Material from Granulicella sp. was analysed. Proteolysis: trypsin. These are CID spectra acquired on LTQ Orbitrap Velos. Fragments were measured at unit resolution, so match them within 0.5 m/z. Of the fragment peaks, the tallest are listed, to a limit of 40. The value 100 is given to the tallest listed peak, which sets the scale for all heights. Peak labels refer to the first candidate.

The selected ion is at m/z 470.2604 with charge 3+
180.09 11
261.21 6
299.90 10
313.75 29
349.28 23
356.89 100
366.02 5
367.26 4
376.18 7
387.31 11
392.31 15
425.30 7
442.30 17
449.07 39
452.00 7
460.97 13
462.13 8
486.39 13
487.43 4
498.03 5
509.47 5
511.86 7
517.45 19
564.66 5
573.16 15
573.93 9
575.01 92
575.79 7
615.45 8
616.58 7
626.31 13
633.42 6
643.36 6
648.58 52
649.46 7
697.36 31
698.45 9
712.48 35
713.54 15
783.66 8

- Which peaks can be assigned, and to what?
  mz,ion
261.21,b2
313.75,b5²⁺
349.28,b6²⁺
356.89,y6²⁺
376.18,b3
387.31,y3
392.31,y7²⁺
452.00,y8-H2O²⁺
460.97,y8²⁺
486.39,y4
487.43,y4 isotope
511.86,b9²⁺
517.45,y9²⁺
575.01,y10²⁺
615.45,y5
626.31,b5
648.58,y11²⁺
697.36,b6
698.45,b6 isotope
712.48,y6
713.54,y6 isotope

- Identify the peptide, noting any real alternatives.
  - LM[Oxidation]DLHAPEVIVR [99%]

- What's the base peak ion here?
  The peak at m/z 356.89 comes from y6²⁺, that is, the last 6 residues (PEVIVR), charge 2+.

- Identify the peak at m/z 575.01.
  That peak, m/z 575.01, is y10²⁺: the last 10 residues (DLHAPEVIVR), charge 2+.

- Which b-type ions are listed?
  b2, b3, b5, b6 and b9.